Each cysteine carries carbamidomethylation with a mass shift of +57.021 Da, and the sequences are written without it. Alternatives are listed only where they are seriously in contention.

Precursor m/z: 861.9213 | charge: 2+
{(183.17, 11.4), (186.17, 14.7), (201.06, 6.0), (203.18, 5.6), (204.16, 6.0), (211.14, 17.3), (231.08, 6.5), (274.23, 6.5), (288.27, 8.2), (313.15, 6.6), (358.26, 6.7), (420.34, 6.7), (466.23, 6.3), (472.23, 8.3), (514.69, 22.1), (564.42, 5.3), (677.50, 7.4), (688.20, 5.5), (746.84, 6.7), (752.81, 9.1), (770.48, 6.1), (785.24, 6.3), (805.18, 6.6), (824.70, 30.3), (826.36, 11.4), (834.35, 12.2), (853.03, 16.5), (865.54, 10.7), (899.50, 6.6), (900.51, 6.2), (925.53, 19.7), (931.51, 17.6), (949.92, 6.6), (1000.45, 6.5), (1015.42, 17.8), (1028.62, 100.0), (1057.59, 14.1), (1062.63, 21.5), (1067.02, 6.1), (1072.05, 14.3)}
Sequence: TESDDLHTFLFEIR
Confidence in the match: 0.99
Mods: none | Elemental formula: C77H115N19O26 | Monoisotopic mass: 1721.8261 Da | Precursor error: +1.1 ppm | Intensity explained: 47% | Bonds covered: 7 of 13 | Taxon: Mus musculus | Residues whose order the peaks leave open: T1-E2, S3-L6, F11-E12, I13-R14
Peak labels:
| m/z | ion |
|---|---|
| 203.18 | a2 |
| 231.08 | b2 |
| 288.27 | y2 |
| 564.42 | y4 |
| 677.50 | y5 |
| 746.84 | y12²⁺ |
| 770.48 | a7 |
| 824.70 | y6 |
| 853.03 | p-H2O²⁺ |
| 899.50 | b8 |
| 925.53 | y7 |
| 1028.62 | b9-H2O |
| 1062.63 | y8 |

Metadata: Taxonomy: Mus musculus. Sample conditions: material: oncogene-expressing (E1A, HRas G12V) mouse embryonic fibroblasts; genotype: Rnf144b knockdown (shRNA); medium: DMEM with 10% FBS. Proteolytic enzyme: trypsin. Run on Orbitrap Eclipse, fragmented with HCD. Fragment masses are of low resolution, good to about 0.5 m/z.